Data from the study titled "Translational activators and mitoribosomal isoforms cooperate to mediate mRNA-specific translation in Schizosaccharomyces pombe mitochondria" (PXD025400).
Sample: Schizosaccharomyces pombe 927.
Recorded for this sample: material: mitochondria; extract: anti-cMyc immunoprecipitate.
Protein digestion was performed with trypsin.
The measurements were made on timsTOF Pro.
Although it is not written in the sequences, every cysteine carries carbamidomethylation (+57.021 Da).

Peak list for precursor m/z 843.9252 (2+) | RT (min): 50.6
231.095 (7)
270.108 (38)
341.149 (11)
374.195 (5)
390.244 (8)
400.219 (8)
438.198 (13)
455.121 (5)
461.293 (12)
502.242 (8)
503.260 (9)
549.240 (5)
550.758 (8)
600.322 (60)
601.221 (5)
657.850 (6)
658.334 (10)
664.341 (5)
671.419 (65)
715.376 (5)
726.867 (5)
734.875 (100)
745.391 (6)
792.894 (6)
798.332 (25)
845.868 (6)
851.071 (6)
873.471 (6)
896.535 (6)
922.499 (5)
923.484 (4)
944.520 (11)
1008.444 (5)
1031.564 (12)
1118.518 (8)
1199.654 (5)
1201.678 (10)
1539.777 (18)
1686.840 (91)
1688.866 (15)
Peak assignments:
390.244 → y3
671.419 → y6
873.471 → y8
944.520 → y9
1031.564 → y10
1199.654 → y12
600.322 → y12^2
734.875 → y15^2
1539.777 → y16
1686.840 → precursor
270.108 → int. PGD
438.198 → int. PGDPA
ID: FAPGDPASASDPIASRK
Match confidence: confident
PTMs: none; Calculated monoisotopic mass: 1685.8373 Da; Error: -0.9 ppm; Explained intensity: 67%; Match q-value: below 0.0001; Protein: Probable proline dehydrogenase, mitochondrial (SPCC70.03c, O74524); Stretches of unproven order: P3-D5, P6-A7, S10-D11, P12-A14, S15-K17